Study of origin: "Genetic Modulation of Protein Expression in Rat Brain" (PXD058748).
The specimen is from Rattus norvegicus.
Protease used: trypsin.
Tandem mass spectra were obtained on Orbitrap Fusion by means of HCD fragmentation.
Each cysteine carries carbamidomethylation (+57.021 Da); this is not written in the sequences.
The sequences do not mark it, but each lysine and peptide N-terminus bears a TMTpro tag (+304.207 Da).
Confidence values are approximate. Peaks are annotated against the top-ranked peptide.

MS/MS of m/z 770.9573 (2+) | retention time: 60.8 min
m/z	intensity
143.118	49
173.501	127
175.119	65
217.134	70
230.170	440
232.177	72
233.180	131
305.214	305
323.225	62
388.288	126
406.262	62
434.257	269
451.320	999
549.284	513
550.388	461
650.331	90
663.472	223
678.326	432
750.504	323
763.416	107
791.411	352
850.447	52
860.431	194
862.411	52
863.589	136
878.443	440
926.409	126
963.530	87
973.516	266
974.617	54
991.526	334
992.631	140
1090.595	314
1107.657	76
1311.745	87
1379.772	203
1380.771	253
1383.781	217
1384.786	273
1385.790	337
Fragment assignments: whole tag at 305.21 | a1 at 406.26 | b1 at 434.26 | y1 at 451.32 | b2 at 549.28 | y2 at 550.39 | a3 at 650.33 | y3 at 663.47 | b3 at 678.33 | y4 at 750.50 | a4 at 763.42 | b4 at 791.41 | a5 at 850.45 | b5-H2O at 860.43 | y5 at 863.59 | b5 at 878.44 | a6 at 963.53 | b6-H2O at 973.52 | y6-H2O at 974.62 | b6 at 991.53 | y6 at 992.63 | b7 at 1090.60 | y7 at 1107.66
Candidates, best first:
1. EDELSLVK (prob. 0.99)
Molecular formula: C56[13C]14H119N11[15N]4O22 | Monoisotopic mass: 1539.9005 Da | Mass error: -0.3 ppm | Backbone bonds with an ion: 7 of 7 | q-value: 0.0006 | Protein: Cytoplasmic protein (Nck2, A6INR5) | Neutral mass: 1539.900 Da